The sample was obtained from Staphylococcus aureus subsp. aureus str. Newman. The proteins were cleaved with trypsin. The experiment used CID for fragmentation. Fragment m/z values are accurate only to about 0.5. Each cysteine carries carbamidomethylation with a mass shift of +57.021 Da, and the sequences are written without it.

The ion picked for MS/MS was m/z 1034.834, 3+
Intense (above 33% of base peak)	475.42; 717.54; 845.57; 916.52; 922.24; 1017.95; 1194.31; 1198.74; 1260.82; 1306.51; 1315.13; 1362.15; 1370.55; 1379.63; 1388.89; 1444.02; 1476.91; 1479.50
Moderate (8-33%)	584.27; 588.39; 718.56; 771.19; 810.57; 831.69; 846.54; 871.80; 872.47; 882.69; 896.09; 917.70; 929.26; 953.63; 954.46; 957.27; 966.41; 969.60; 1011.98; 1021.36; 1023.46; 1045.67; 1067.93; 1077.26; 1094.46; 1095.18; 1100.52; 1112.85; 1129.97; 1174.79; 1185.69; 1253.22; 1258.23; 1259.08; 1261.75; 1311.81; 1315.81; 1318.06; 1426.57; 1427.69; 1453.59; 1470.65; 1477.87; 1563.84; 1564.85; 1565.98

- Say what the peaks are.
  475.42 (y4) | 588.39 (y5) | 717.54 (y6) | 845.57 (y7) | 916.52 (y8) | 1045.67 (y9) | 1476.91 (y13) | 1563.84 (y14) | 896.09 (y16²⁺) | 1067.93 (y20²⁺) | 969.60 (b9) | 1198.74 (b12) | 871.80 (b17²⁺) | 922.24 (b18²⁺) | 1094.46 (b21²⁺) | 1129.97 (b22²⁺) | 1258.23 (b24²⁺) | 1260.82 (y11 or y23²⁺) | 718.56 (y6+i) | 846.54 (y7+i) | 917.70 (y8+i) | 1477.87 (y13+i) | 1564.85 (y14+i)

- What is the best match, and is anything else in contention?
  * AQQAAIKEEASANNLSDTSQEAQEIQEAK - 0.99

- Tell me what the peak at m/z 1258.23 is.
  m/z 1258.23 = b24²⁺; the first 24 residues (AQQAAIKEEASANNLSDTSQEAQE), charge 2+.

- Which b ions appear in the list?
  b9, b12, b17, b18, b21, b22 and b24.